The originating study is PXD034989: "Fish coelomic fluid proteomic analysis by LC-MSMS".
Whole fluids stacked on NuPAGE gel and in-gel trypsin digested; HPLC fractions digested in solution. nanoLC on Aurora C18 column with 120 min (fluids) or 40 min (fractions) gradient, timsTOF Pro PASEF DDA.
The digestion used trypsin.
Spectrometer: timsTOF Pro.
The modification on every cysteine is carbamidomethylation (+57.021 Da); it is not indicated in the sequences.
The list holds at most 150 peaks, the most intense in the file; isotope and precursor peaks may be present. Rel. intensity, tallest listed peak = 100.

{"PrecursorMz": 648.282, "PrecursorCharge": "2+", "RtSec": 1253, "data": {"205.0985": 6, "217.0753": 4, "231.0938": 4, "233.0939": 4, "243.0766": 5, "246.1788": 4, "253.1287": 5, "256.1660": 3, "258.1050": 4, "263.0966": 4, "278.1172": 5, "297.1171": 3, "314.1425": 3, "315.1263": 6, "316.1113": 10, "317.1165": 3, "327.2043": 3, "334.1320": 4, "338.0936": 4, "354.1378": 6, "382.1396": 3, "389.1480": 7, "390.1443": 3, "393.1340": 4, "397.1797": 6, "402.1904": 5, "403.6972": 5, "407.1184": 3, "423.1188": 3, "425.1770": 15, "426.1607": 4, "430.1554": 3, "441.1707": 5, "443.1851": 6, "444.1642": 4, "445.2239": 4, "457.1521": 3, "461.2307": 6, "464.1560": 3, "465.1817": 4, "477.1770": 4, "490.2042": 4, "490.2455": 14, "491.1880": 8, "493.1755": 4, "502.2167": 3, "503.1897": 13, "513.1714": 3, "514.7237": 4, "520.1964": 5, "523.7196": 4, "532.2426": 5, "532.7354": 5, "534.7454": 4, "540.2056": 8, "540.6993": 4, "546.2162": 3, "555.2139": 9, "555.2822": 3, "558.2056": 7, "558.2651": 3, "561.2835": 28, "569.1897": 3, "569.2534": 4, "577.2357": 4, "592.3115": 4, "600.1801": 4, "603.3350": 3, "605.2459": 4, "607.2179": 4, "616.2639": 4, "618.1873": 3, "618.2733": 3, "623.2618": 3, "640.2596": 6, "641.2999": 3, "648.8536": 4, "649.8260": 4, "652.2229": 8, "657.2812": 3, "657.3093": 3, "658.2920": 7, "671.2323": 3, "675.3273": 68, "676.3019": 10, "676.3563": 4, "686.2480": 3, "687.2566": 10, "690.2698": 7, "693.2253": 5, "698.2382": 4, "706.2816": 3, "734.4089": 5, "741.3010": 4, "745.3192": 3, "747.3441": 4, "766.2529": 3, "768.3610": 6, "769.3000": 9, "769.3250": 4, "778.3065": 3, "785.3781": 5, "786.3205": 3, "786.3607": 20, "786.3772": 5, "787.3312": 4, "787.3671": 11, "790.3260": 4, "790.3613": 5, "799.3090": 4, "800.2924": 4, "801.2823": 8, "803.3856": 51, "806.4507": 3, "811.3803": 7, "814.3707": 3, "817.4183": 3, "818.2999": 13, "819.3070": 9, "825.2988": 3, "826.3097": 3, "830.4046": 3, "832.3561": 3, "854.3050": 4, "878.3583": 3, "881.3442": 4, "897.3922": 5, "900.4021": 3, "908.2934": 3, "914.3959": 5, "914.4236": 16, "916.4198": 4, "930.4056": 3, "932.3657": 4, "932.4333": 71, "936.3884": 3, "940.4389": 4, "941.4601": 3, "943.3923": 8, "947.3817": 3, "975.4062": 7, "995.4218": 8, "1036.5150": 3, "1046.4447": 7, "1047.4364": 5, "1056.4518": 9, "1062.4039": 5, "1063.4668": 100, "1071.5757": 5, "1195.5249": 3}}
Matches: {"TMMEQNAEDVK": "confident, 99%"}
Modifications: none; Chemical formula: C51H86N14O21S2; Intensity explained: 47%; Precursor neutral mass: 1294.549 Da
Peak labels: y2 (246.1788), y4 (490.2455), y5 (561.2835), y6 (675.3273), y7 (803.3856), y8 (932.4333), y9 (1063.4668), y9(2+) (532.2426), b2 (233.0939), b4 (493.1755), y6-H2O (657.3093), y7-H2O (785.3781), y7-NH3 (786.3607), y8-H2O (914.4236), y9-NH3 (1046.4447), y9-NH3(2+) (523.7196), a2 (205.0985), a4 (465.1817), EQ internal (258.1050), NAE-H2O internal (297.1171), QNA internal (314.1425), NAE internal (315.1263), AED internal (316.1113), MEQ internal (389.1480), NAED internal (430.1554), EQNA internal (443.1851), MEQN internal (503.1897), AED internal iso1 (317.1165), y7-H2O iso1 (786.3772), y7-NH3 iso1 (787.3671)